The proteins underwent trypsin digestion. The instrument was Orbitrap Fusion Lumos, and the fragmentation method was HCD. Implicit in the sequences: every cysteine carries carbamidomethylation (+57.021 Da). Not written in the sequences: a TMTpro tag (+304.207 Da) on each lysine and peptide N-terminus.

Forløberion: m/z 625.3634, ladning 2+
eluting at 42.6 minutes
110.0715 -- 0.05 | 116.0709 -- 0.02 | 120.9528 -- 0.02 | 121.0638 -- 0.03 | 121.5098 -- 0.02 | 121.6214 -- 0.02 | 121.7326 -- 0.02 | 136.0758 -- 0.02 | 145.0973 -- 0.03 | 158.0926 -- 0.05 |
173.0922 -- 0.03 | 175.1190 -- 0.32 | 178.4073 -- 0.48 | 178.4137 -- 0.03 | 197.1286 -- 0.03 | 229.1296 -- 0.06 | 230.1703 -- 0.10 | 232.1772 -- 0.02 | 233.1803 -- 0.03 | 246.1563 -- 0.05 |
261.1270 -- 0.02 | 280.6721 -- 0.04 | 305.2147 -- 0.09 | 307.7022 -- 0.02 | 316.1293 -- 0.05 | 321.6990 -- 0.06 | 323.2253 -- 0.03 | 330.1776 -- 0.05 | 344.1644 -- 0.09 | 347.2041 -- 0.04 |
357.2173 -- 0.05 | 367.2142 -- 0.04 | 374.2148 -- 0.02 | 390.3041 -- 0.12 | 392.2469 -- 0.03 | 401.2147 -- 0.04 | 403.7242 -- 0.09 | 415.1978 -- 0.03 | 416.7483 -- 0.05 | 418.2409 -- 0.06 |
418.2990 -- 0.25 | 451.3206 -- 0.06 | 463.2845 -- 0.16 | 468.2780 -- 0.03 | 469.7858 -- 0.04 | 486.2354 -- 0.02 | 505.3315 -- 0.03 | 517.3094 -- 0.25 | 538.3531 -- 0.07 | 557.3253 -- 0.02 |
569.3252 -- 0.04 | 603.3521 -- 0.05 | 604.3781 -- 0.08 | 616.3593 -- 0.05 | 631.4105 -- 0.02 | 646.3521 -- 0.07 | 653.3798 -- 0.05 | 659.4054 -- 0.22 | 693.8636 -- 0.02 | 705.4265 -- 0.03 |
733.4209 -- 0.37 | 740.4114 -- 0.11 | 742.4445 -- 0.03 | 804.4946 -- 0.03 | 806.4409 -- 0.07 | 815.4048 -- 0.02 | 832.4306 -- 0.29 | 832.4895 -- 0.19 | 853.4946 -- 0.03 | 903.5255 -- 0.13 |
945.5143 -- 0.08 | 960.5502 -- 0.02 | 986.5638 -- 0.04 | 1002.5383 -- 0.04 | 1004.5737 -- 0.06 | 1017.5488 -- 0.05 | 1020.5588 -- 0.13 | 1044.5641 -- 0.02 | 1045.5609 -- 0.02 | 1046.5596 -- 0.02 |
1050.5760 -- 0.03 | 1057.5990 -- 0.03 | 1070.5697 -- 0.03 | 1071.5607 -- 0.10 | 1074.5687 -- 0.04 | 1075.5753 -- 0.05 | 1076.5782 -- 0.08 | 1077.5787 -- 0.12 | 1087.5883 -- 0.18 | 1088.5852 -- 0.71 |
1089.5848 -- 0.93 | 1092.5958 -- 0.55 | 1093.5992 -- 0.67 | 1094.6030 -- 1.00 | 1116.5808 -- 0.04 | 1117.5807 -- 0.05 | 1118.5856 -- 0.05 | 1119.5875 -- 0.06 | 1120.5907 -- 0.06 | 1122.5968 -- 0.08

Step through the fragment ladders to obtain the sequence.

Taking the precursor at m/z 625.3634 with its charge of 2+, we get a neutral mass of 1248.712 Da.

y-ion series, C-terminus onward, starting at 19.018 (water plus a proton):
y1 175.1190: +156.1012 = R
y2 246.1563: +71.0373 = A
y3 347.2041: +101.0478 = T
y4 418.2409: +71.0368 = A
y5 517.3094: +99.0685 = V
y6 646.3521: +129.0427 = E
y7 832.4306: +186.0785 = W
Last y ion to whole peptide (MH+): 417.29 = L/I with the terminal +304.21

b-ion series, N-terminus onward, starting at 1.007 (a proton):
b1 418.2990: +417.2917 = L/I with the terminal +304.21
b2 604.3781: +186.0791 = W
b3 733.4209: +129.0428 = E
b4 832.4895: +99.0686 = V
b5 903.5255: +71.0360 = A
b6 1004.5737: +101.0482 = T
MH+ minus water minus the last b ion: 227.14 = a mass that would fit A + R, or L/I + N, or Q + V

Matched peptide: LWEVATAR. Calculated mass: 1248.715 Da. The steps do not tell L from I, so the letters chosen there are not shown by the ladders.

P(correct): 99%
Assigned peaks:
158.0926: y1-NH3
175.1190: y1
229.1296: y2-NH3
246.1563: y2
305.2147: intact tag
330.1776: y3-NH3
347.2041: y3
390.3041: a1
401.2147: y4-NH3
415.1978: int. WEV
418.2409: y4
418.2990: b1
486.2354: int. WEVA
517.3094: y5
604.3781: b2
616.3593: p-H2O 2+
646.3521: y6
705.4265: a3
733.4209: b3
804.4946: a4
815.4048: y7-NH3
832.4306: y7
832.4895: b4
903.5255: b5
986.5638: b6-H2O
1004.5737: b6
1057.5990: b7-H2O